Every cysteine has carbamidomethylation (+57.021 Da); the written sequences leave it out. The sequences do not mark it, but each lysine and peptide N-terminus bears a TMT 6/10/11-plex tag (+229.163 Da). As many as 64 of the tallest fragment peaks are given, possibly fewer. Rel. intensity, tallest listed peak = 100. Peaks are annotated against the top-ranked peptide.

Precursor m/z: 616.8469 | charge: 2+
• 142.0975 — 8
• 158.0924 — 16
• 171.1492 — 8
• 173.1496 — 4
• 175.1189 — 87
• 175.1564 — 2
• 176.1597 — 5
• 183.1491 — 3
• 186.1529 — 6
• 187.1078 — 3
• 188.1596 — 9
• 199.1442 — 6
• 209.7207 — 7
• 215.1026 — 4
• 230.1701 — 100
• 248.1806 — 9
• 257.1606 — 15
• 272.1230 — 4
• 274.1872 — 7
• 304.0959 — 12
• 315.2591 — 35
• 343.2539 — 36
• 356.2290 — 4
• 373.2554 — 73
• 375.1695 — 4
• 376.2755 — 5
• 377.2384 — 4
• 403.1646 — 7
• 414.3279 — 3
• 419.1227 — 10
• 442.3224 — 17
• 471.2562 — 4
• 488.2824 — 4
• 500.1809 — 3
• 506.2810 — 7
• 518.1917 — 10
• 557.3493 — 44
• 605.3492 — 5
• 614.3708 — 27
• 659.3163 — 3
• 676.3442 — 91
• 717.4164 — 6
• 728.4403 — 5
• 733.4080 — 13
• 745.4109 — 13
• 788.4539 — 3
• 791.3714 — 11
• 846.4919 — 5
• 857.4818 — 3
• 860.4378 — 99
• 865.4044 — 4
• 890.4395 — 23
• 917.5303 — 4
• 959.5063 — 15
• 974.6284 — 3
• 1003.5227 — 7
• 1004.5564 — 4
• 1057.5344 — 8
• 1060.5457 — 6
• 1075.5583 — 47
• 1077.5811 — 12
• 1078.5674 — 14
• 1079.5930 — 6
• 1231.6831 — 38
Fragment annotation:
175.1189  y1+ +R
274.1872  y2+ +V
373.2554  y3+ +V
488.2824  y4+ +D
676.3442  y6+ +GM
791.3714  y7+ +D
890.4395  y8+ +V
343.2539  b1+ +I
442.3224  b2+ +V
557.3493  b3+ +D
614.3708  b4+ +G
745.4109  b5+ +M
860.4378  b6+ +D
959.5063  b7+ +V
158.0924  y1-NH3+
257.1606  y2-NH3+
356.2290  y3-NH3+
471.2562  y4-NH3+
659.3163  y6-NH3+
315.2591  a1+
414.3279  a2+
717.4164  a5+
171.1492  internal VV-CO
187.1078  internal VD-CO
199.1442  internal VV
215.1026  internal VD
272.1230  internal VDG
304.0959  internal DGM
403.1646  internal VDGM
419.1227  internal DGMD
230.1701  cleaved tag
Proposed sequence: IVDGMDVVR
P(correct): 0.99
PTMs: only the fixed ones
Error: -0.4 ppm
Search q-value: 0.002
Residues whose order the peaks leave open: none

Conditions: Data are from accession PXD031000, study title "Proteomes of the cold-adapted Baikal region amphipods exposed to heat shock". Sample details: organism: Eulimnogammarus cyaneus; material: whole body; mixed conditions: heat shock (24.6 °C, 24 h), control 6 °C before and after exposition, pooled reference. Protease for the digest: trypsin. For these measurements the instrument was Q Exactive. Fragments with a clear isotope pattern were recalculated as singly charged ions.